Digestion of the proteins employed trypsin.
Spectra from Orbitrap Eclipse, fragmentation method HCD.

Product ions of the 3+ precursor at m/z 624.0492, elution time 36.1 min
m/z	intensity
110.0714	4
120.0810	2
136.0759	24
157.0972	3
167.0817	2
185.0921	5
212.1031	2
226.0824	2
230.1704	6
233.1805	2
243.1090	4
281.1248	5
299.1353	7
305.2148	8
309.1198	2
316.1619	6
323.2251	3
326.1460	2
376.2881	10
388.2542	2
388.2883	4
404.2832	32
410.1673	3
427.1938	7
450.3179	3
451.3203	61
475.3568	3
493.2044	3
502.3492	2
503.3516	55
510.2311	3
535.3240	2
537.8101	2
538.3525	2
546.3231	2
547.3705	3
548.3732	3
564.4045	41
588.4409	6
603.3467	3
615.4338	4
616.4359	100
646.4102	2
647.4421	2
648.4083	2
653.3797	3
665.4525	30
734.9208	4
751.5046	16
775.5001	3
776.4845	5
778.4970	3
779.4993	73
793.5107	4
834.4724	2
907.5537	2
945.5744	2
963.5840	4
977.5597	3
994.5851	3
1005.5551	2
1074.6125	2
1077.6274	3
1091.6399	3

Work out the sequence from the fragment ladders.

For precursor m/z 624.0492 and charge 3+: neutral mass 1869.126 Da.

With water plus a proton (19.018) as the starting point, the y ladder from the C-terminus reads:
y1 451.3203: +432.3025 = K(+304.21)
y2 564.4045: +113.0842 = L/I
y3 665.4525: +101.0480 = T
y4 793.5107: +128.0582 = Q
y5 907.5537: +114.0430 = N
y6 994.5851: +87.0314 = S
y7 1091.6399: +97.0548 = P
Interval from the last y ion to the full peptide (MH+): 778.49 = a gap (residues unknown)

b series, read from the N-terminus, starting from a proton (1.007):
b1 404.2832: +403.2759 = V with the terminal +304.21
b2 503.3516: +99.0684 = V
b3 616.4359: +113.0843 = L/I
b4 779.4993: +163.0634 = Y
b6 963.5840: +184.0847 = a gap that fits P + S (order open)
b7 1077.6274: +114.0434 = N

The matching peptide is [+304.2071]-VVLYPSNQTLK[+304.2071]; 1869.122 Da is its calculated mass. The masses do not tell L from I, so that choice is not read from the ladders.

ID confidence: almost certain, 99%
Fragment annotation: 136.0759 is immonium Y; 157.0972 is PS-CO internal; 167.0817 is PS-H2O internal; 185.0921 is PS internal; 243.1090 is NQ internal; 281.1248 is PSN-H2O internal; 299.1353 is PSN internal; 305.2148 is cleaved tag; 376.2881 is a1; 388.2542 is y4-H2O²⁺; 404.2832 is b1; 427.1938 is PSNQ internal; 451.3203 is y1; 475.3568 is a2; 503.3516 is b2; 537.8101 is y7-NH3²⁺; 546.3231 is y7²⁺; 564.4045 is y2; 588.4409 is a3; 616.4359 is b3; 647.4421 is y3-H2O; 665.4525 is y3; 751.5046 is a4; 775.5001 is y4-H2O; 776.4845 is y4-NH3; 779.4993 is b4; 793.5107 is y4; 907.5537 is y5; 945.5744 is b6-H2O; 963.5840 is b6; 977.5597 is y6-NH3; 994.5851 is y6; 1074.6125 is y7-NH3; 1077.6274 is b7; 1091.6399 is y7